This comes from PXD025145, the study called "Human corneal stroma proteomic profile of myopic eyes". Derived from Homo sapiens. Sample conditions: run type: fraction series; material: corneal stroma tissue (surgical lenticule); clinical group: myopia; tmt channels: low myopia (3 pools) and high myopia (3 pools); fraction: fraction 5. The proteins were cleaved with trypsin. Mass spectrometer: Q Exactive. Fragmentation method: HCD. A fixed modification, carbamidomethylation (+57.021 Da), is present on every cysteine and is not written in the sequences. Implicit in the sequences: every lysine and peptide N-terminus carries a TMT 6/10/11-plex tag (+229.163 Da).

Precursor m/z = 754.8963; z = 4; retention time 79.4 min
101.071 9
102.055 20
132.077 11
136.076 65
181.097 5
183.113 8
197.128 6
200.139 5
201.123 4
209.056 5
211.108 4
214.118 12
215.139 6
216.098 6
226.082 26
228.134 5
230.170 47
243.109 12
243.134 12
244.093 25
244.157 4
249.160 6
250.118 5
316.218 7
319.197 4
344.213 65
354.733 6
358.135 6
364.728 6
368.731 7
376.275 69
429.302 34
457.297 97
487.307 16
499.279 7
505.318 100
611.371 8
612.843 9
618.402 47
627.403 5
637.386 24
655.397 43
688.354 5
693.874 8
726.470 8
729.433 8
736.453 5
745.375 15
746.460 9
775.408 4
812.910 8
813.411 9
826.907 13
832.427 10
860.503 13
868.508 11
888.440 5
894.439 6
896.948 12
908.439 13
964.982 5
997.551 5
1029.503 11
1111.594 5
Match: none found